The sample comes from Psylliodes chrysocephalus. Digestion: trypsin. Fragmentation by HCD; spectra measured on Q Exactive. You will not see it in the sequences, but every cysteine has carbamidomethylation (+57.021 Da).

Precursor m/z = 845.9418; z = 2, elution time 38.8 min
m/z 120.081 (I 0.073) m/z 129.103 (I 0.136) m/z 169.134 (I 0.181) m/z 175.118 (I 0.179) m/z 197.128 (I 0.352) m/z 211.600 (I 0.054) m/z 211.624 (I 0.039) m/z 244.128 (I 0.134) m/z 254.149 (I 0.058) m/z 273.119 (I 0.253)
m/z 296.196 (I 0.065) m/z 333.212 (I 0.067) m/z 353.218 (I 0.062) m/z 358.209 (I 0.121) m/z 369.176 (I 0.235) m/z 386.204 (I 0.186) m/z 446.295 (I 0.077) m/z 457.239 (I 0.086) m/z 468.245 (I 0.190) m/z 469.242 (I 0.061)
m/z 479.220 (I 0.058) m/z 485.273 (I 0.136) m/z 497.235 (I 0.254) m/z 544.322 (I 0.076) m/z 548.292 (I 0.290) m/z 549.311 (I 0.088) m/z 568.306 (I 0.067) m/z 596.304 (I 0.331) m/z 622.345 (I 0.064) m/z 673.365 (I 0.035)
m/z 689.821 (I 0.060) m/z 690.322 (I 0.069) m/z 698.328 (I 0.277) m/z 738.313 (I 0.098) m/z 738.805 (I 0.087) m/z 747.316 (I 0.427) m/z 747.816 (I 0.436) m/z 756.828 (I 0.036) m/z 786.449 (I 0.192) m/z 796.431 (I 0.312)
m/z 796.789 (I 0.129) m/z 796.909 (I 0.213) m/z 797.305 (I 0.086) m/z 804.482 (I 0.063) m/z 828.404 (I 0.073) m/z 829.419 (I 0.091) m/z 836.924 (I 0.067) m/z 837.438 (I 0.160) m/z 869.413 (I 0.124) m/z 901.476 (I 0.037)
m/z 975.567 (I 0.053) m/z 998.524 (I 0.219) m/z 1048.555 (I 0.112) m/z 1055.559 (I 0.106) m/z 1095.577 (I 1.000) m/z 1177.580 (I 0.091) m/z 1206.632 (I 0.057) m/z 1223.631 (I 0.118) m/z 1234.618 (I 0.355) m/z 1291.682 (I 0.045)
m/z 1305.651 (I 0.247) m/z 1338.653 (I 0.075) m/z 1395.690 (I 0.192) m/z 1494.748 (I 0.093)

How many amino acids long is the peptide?
15 residues.

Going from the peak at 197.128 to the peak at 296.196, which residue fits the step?
Between the peaks lies a gap of 99.068, matching valine (V), for which the residue mass is 99.068.

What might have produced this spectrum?
VPVGDQPPDIEQQIR
Estimated probability: 0.99

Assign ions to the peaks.
175.118 [y1], 544.322 [y4], 673.365 [y5], 786.449 [y6], 901.476 [y7], 998.524 [y8], 1095.577 [y9], 548.292 [y9^2+], 1223.631 [y10], 1338.653 [y11], 1395.690 [y12], 1494.748 [y13], 197.128 [b2], 296.196 [b3], 353.218 [b4], 468.245 [b5], 596.304 [b6], 1206.632 [y10-NH3], 689.821 [y12-NH3^2+], 169.134 [a2], 568.306 [a6], 836.924 [p-H2O^2+], 837.438 [p-NH3^2+], 254.149 [int PVG], 369.176 [int PVGD], 497.235 [int PVGDQ], 690.322 [y12-NH3^2+ isotope]

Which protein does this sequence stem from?
dynamin GTPase (PSYICH_LOCUS13350, A0A9P0D386), residues 153 to 167.

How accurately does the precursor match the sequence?
The deviation from the calculated m/z of 845.9416 is +0.3 ppm.

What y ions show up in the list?
y1, y4, y5, y6, y7, y8, y9, y10, y11, y12 and y13.

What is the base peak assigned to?
The identity of the m/z 1095.577 peak is y9: the last 9 residues (PPDIEQQIR), charge 1+.